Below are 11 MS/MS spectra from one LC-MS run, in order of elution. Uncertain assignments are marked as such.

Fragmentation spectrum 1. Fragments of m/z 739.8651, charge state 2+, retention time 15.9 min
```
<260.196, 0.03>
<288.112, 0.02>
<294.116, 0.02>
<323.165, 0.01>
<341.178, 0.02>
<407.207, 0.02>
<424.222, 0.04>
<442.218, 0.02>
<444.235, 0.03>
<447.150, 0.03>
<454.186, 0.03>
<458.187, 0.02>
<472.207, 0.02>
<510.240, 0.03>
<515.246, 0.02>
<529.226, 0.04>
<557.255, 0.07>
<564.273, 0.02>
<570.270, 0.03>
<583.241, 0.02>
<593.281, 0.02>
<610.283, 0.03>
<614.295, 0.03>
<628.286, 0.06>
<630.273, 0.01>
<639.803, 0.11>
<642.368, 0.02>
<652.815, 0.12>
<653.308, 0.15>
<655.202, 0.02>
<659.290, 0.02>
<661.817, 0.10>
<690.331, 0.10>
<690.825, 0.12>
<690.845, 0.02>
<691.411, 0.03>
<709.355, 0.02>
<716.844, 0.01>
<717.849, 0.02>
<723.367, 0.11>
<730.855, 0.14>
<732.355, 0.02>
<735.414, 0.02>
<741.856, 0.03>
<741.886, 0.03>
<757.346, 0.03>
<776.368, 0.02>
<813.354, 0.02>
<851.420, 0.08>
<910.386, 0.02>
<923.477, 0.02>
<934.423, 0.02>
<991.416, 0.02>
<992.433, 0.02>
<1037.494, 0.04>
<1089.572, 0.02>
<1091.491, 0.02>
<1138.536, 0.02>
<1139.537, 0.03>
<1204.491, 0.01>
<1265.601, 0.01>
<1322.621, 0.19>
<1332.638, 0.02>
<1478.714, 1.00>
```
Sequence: VGT[Dehydrated]TTDAQGNYEIK
Estimated confidence: uncertain, 45%
Other possibilities: VGTT[Dehydrated]TDAQGNYEIK [uncertain, 45%]
Too few site-determining ions to place the modification firmly.
Protein: Iron complex outermembrane recepter protein (SAMN05444388_11291, A0A1M5TY00)
Peak labels for the leading candidate:
| m/z | ion |
|---|---|
| 260.196 | y2 |
| 723.367 | y6 |
| 851.420 | y7 |
| 1037.494 | y9 |
| 1138.536 | y10 |
| 1322.621 | y12 |
| 661.817 | y12^2 |
| 690.331 | y13^2 |
| 341.178 | b4 |
| 557.255 | b6 |
| 628.286 | b7 |
| 510.240 | y9-H2O^2 |
| 652.815 | y12-H2O^2 |
| 653.308 | y12-NH3^2 |
| 424.222 | b5-H2O |
| 610.283 | b7-H2O |
| 910.386 | b10-NH3 |
| 730.855 | p-H2O^2 |
| 1478.714 | p |

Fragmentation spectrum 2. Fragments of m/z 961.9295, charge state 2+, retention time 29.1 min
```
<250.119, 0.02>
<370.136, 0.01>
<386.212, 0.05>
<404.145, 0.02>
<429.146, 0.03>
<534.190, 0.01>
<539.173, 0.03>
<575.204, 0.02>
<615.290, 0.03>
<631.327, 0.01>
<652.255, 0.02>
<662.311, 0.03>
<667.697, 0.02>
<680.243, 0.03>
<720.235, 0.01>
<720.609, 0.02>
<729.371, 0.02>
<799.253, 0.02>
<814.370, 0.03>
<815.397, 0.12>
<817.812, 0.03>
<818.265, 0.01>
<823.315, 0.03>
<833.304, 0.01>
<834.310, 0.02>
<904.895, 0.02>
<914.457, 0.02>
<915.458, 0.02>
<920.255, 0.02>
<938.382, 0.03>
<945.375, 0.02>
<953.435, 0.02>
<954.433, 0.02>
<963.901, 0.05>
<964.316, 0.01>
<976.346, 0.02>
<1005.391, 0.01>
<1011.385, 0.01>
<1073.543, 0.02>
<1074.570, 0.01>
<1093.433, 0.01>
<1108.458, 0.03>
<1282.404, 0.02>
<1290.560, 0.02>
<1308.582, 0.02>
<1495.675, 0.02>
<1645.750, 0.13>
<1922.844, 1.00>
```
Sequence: NYN[Deamidated]GTEGNSAVSINDPNR
Estimated confidence: favoured, 75%
Peak labels:
| m/z | ion |
|---|---|
| 386.212 | y3 |
| 615.290 | y5 |
| 815.397 | y7 |
| 914.457 | y8 |
| 1645.750 | y16 |
| 904.895 | y17^2 |
| 680.243 | b6 |
| 1108.458 | b11 |
| 1308.582 | b13 |
| 814.370 | y16-H2O^2 |
| 534.190 | b5-NH3 |
| 720.235 | b7-NH3 |
| 833.304 | b8-H2O |
| 1290.560 | b13-H2O |
| 250.119 | a2 |
| 652.255 | a6 |
| 1922.844 | p |

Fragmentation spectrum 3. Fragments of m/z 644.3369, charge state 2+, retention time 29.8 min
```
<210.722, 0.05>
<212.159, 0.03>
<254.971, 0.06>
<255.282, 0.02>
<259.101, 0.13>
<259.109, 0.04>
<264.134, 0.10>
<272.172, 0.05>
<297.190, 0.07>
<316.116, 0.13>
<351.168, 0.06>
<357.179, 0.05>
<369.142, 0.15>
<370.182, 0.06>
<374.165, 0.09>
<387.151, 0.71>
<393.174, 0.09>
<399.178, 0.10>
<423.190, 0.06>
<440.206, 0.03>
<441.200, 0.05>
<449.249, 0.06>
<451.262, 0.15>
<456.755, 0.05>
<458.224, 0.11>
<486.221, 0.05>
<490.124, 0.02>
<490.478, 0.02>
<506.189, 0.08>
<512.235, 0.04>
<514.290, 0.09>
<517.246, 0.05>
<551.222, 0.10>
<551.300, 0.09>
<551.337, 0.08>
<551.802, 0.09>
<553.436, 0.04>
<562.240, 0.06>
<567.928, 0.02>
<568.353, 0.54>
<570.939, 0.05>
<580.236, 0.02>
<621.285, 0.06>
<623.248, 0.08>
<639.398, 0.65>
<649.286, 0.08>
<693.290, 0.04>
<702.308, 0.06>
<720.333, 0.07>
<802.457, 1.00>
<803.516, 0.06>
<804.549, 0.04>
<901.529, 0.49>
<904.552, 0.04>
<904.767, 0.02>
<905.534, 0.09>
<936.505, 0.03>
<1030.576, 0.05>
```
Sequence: ADAEVYAPAKPR
Estimated confidence: secure, 99%
Matched intensity: 67% | Bond coverage: 7 of 11 | Protein: Starch-binding associating with outer membrane (SAMN05444388_102377, A0A1M5J402) | Cleavage: one end was not made by the enzyme | Residues whose order the peaks leave open: A1-D2, P8-K10, P11-R12
Peak labels:
| m/z | ion |
|---|---|
| 272.172 | y2 |
| 568.353 | y5 |
| 639.398 | y6 |
| 802.457 | y7 |
| 901.529 | y8 |
| 451.262 | y8^2 |
| 1030.576 | y9 |
| 551.300 | y10^2 |
| 387.151 | b4 |
| 486.221 | b5 |
| 649.286 | b6 |
| 720.333 | b7 |
| 551.337 | y5-NH3 |
| 369.142 | b4-H2O |
| 702.308 | b7-H2O |
| 458.224 | a5 |
| 621.285 | a6 |
| 316.116 | internal DAE |
| 551.802 | y10^2 iso1 |

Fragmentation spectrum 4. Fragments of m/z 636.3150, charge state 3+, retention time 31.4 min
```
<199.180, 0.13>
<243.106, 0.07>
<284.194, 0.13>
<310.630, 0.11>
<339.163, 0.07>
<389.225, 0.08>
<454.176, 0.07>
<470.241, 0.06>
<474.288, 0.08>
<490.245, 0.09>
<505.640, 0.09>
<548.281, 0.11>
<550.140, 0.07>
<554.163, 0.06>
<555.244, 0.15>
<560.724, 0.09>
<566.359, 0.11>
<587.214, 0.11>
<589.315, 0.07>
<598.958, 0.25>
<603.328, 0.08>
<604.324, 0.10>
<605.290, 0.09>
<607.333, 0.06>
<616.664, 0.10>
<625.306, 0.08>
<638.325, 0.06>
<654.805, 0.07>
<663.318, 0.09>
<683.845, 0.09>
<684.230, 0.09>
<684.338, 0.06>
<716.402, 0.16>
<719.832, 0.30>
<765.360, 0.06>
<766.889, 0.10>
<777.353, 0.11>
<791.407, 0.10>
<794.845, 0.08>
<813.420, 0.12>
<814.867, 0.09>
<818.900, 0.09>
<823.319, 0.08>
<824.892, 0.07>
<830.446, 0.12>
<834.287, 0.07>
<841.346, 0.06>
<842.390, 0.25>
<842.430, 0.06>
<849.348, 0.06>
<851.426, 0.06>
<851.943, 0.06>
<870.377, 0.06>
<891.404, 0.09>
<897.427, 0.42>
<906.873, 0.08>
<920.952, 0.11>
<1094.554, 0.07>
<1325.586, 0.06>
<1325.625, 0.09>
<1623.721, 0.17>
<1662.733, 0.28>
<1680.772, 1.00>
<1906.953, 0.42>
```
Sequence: LIGGQNN[Deamidated]DTYNIENGRK
Estimated confidence: uncertain, 55%
Other possibilities: LIGGQN[Deamidated]NDTYNIENGRK [uncertain, 45%]
Too few site-determining ions to place the modification firmly.
Peak labels for the leading candidate:
| m/z | ion |
|---|---|
| 474.288 | y4 |
| 603.328 | y5 |
| 716.402 | y6 |
| 830.446 | y7 |
| 1094.554 | y9 |
| 605.290 | y10^2 |
| 719.832 | y12^2 |
| 1623.721 | y14 |
| 1680.772 | y15 |
| 897.427 | y16^2 |
| 284.194 | b3 |
| 813.420 | y7-NH3 |
| 1662.733 | y15-H2O |
| 199.180 | a2 |
| 243.106 | internal GGQ |

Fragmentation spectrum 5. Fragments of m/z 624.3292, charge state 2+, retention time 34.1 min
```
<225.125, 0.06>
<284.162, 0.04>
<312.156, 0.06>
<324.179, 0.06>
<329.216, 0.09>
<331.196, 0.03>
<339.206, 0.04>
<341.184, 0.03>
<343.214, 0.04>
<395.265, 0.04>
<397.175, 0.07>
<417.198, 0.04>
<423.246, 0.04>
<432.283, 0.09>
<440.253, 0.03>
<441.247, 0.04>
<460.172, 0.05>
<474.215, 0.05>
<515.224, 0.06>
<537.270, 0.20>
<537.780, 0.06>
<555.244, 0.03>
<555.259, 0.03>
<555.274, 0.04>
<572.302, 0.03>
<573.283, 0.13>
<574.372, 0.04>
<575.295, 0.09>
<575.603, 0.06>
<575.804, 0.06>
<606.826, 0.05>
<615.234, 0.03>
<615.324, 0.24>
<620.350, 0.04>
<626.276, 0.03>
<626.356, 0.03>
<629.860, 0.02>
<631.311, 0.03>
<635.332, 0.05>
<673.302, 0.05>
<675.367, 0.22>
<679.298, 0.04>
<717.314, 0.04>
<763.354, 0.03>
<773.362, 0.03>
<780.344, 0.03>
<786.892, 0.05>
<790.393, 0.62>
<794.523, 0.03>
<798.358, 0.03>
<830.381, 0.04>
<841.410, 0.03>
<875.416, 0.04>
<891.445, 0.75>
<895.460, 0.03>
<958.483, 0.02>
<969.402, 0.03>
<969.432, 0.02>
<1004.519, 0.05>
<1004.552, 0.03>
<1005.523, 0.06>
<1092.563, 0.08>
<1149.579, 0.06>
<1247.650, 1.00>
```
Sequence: VGSLTN[Deamidated]GGELTAK
Estimated confidence: probable, 90%
Matched intensity: 64% | Bond coverage: 5 of 12 | Protein: Copper-containing nitrite reductase (SAMN05444388_105164, A0A1M5NZE9) | Residues whose order the peaks leave open: V1-S3, G7-E9, L10-K13
Peak labels:
| m/z | ion |
|---|---|
| 432.283 | y4 |
| 675.367 | y7 |
| 790.393 | y8 |
| 891.445 | y9 |
| 1004.519 | y10 |
| 573.283 | b6 |
| 773.362 | y8-NH3 |
| 537.270 | y11-H2O^2 |
| 537.780 | y11-NH3^2 |
| 339.206 | b4-H2O |
| 440.253 | b5-H2O |
| 555.274 | b6-H2O |
| 798.358 | b9-H2O |
| 615.324 | p-H2O^2 |
| 1247.650 | p |
| 417.198 | internal SLTN[Deamidated] |
| 1005.523 | y10 iso1 |

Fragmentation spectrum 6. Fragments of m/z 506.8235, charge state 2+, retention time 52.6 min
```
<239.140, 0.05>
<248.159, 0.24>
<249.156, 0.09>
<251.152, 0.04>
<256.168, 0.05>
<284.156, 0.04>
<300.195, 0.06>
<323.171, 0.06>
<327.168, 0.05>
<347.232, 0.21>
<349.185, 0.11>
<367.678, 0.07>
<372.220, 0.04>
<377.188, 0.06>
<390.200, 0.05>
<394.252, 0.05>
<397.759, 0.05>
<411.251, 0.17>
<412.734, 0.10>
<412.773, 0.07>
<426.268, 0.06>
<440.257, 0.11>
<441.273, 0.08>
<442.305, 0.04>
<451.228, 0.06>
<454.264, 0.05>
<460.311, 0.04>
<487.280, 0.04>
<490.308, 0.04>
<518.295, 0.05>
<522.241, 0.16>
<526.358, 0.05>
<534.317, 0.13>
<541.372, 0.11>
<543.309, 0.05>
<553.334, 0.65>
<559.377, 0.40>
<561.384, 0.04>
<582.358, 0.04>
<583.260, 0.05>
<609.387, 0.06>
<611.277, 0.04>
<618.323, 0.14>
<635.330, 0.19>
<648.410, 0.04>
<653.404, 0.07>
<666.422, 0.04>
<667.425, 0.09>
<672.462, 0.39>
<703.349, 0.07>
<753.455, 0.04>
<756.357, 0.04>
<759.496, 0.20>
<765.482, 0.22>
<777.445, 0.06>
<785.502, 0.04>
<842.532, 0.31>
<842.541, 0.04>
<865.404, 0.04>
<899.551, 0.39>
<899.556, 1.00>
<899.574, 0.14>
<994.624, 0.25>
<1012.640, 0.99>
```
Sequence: LGT[Dehydrated]SIVIVTK
Estimated confidence: probable, 90%
Matched intensity: 58% | Bond coverage: 8 of 9 | Residues whose order the peaks leave open: T9-K10
Peak labels:
| m/z | ion |
|---|---|
| 248.159 | y2 |
| 347.232 | y3 |
| 460.311 | y4 |
| 559.377 | y5 |
| 672.462 | y6 |
| 759.496 | y7 |
| 842.532 | y8 |
| 899.556 | y9 |
| 454.264 | b5 |
| 553.334 | b6 |
| 666.422 | b7 |
| 765.482 | b8 |
| 442.305 | y4-H2O |
| 541.372 | y5-H2O |
| 441.273 | y9-H2O^2 |
| 323.171 | b4-H2O |
| 648.410 | b7-H2O |
| 426.268 | a5 |
| 1012.640 | p |

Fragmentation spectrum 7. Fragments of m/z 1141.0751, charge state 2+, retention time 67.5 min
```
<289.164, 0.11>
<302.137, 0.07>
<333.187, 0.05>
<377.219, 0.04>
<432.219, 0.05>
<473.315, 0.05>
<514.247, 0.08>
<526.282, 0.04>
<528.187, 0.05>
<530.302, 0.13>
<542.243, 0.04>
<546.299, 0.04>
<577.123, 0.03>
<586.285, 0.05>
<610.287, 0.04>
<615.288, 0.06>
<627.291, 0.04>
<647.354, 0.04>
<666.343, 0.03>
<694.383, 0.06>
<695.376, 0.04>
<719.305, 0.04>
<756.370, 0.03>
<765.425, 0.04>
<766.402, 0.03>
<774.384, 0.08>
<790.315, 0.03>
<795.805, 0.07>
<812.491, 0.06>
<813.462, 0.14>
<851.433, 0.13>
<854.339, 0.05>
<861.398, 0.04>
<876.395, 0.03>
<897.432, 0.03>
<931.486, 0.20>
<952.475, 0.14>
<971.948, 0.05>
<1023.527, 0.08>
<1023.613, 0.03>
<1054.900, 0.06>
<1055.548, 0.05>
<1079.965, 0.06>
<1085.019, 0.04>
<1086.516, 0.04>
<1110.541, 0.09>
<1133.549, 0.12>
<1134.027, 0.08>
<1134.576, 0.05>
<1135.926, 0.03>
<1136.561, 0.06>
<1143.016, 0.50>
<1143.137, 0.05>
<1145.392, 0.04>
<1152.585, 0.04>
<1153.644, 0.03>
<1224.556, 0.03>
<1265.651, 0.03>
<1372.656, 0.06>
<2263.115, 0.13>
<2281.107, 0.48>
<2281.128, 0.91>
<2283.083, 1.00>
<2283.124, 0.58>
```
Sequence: ITESITENQLQ[Deamidated]ATSAYLQNR
Estimated confidence: uncertain, 40%
Other possibilities: ITESITENQLQATSAYLQNR picked at isotope +1 [outside chance, 25%]
A deamidated peptide is hard to tell from a heavier isotope of the unmodified one.
Peak labels for the leading candidate:
| m/z | ion |
|---|---|
| 289.164 | y2 |
| 530.302 | y4 |
| 851.433 | y7 |
| 952.475 | y8 |
| 1023.527 | y9 |
| 1152.585 | y10 |
| 1265.651 | y11 |
| 774.384 | b7 |
| 1134.576 | y10-H2O |
| 526.282 | b5-H2O |
| 756.370 | b7-H2O |
| 2281.128 | p |

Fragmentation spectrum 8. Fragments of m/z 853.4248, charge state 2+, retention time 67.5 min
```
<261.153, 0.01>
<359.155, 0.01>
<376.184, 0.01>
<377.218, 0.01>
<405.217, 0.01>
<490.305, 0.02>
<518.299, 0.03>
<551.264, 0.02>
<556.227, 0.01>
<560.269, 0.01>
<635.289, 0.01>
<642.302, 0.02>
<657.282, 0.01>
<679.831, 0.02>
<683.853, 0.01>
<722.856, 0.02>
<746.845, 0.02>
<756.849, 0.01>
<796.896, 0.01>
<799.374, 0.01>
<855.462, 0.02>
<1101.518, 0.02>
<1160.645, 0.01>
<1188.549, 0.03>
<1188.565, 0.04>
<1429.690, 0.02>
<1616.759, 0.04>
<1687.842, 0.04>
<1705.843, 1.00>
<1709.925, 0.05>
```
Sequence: LYAGLSPVTFTSADNK, carrying a sodium ion in place of a proton (+21.982 Da) at an undetermined site
Estimated confidence: uncertain, 40%
Peak labels:
| m/z | ion |
|---|---|
| 261.153 | y2 |
| 556.227 | y5 |
| 657.282 | y6 |
| 1101.518 | y10 |
| 551.264 | y10^2 |
| 1188.549 | y11 |
| 679.831 | y13^2 |
| 1429.690 | y14 |
| 405.217 | b4 |
| 518.299 | b5 |
| 377.218 | a4 |
| 490.305 | a5 |
| 1705.843 | p |

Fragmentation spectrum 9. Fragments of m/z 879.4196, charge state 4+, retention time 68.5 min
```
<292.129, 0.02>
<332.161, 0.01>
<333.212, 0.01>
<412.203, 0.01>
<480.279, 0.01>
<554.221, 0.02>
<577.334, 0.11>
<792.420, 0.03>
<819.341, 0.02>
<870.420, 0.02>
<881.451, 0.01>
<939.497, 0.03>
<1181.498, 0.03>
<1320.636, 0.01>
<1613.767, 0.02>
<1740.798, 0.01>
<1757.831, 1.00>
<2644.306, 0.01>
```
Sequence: no peptide assigned

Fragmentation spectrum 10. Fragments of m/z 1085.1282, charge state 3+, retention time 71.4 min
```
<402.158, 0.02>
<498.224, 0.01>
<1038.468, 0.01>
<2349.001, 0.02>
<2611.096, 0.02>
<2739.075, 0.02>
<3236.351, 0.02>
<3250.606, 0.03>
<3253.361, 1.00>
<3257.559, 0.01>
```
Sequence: N[Deamidated]GTQLEC[Carbamidomethyl]TNC[Carbamidomethyl]TAC[Carbamidomethyl]IDEC[Carbamidomethyl]DHIMESVGLPK
Estimated confidence: uncertain, 45%
Other possibilities: NGTQ[Deamidated]LEC[Carbamidomethyl]TNC[Carbamidomethyl]TAC[Carbamidomethyl]IDEC[Carbamidomethyl]DHIMESVGLPK [outside chance, 10%]
Too few site-determining ions to place the modification firmly.
Peak labels for the leading candidate:
| m/z | ion |
|---|---|
| 2349.001 | y20 |
| 2739.075 | y23 |
| 402.158 | b4 |
| 498.224 | b5-NH3 |
| 3253.361 | p |

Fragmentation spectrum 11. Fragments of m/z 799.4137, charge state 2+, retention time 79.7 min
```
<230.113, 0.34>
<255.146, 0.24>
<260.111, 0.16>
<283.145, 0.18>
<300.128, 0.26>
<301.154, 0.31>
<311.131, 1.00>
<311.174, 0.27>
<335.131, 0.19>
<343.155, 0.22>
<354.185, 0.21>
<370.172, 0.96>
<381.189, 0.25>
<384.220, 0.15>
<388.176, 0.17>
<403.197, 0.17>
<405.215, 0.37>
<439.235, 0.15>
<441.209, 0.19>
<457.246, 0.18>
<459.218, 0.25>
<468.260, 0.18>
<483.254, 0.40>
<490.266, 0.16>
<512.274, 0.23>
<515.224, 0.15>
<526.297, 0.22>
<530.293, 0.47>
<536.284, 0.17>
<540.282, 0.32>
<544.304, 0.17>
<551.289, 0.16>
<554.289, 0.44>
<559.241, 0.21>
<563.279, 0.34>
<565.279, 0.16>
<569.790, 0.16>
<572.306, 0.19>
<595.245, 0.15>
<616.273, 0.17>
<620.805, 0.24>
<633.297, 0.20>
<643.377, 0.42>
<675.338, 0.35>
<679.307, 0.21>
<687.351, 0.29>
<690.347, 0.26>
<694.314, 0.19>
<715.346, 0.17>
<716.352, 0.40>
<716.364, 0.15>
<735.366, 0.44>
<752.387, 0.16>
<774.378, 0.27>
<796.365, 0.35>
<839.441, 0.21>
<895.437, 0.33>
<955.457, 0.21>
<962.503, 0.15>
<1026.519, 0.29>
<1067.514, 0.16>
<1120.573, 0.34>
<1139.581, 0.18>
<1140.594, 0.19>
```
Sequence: GATASALYGYLAGNGVL
Estimated confidence: secure, 99%
Matched intensity: 37% | Bond coverage: 9 of 16 | Protein: SusC-like TonB-dependent receptor (Fjoh_0403, A5FMY7) | Cleavage: one end was not made by the enzyme | Residues whose order the peaks leave open: G1-T3, G9-Y10, G13-L17
Peak labels:
| m/z | ion |
|---|---|
| 530.293 | y6 |
| 643.377 | y7 |
| 1026.519 | y10 |
| 230.113 | b3 |
| 301.154 | b4 |
| 388.176 | b5 |
| 459.218 | b6 |
| 572.306 | b7 |
| 735.366 | b8 |
| 955.457 | b10 |
| 1139.581 | b12 |
| 283.145 | b4-H2O |
| 370.172 | b5-H2O |
| 441.209 | b6-H2O |
| 554.289 | b7-H2O |
| 774.378 | b9-H2O |
| 544.304 | a7 |
| 300.128 | internal AGNG |
| 405.215 | internal ALYG |
| 1140.594 | b12 iso1 |

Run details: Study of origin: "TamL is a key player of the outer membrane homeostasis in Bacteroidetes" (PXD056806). The sample comes from Flavobacterium johnsoniae. Sample details: medium: CYE medium. Cleavage enzyme: trypsin. Acquired on timsTOF Pro.